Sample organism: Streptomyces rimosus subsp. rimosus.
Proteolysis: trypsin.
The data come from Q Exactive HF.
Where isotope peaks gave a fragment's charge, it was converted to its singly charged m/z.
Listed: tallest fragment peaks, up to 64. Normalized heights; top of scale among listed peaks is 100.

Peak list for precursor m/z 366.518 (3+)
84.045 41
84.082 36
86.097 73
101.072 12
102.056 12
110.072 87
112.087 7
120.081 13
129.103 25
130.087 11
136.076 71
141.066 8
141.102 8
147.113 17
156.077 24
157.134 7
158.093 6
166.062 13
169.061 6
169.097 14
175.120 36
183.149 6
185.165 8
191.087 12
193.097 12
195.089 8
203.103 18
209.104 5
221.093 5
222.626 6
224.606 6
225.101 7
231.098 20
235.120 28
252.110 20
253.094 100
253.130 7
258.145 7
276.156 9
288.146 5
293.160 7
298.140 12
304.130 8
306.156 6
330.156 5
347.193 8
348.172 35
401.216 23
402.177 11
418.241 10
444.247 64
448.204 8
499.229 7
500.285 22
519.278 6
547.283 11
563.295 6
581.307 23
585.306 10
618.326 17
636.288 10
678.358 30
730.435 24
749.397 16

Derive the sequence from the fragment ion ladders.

The 3+ precursor at m/z 366.518 corresponds to a neutral mass of 1096.532 Da.

Reading from the C-terminal end, the y series starts at water plus a proton (19.018):
y1 147.113: +128.095 = K
y2 276.156: +129.043 = E
y3 347.193: +71.037 = A
y4 444.247: +97.054 = P
y5 581.307: +137.060 = H
y6 678.358: +97.051 = P
y7 749.397: +71.039 = A
Interval from the last y ion to the full peptide (MH+): 348.14 = a stretch that the mass alone does not identify

What the steps support is <gap 348.14>APHPAEK; they leave the rest open.

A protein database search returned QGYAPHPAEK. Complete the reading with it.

- QGY: calculated 348.143, observed 348.14
Total: 1096.530 Da calculated, 1096.532 Da from the precursor.

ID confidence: 0.99
Peak assignments: immonium E-H2O = 84.045 | immonium K-NH3 = 84.082 | a1+ = 101.072 | immonium E = 102.056 | immonium H = 110.072 | y1-H2O+ = 129.103 | y1-NH3+ = 130.087 | immonium Y = 136.076 | y1+ = 147.113 | a2+ = 158.093 | b2-NH3+ = 169.061 | y4++ = 222.626 | y2-H2O+ = 258.145 | y2+ = 276.156 | int. PAE = 298.140 | int. APH = 306.156 | y3+ = 347.193 | b4-H2O+ = 402.177 | y4+ = 444.247 | b5-H2O+ = 499.229 | y5-H2O+ = 563.295 | y5+ = 581.307 | b6-H2O+ = 636.288 | y6+ = 678.358 | y7+ = 749.397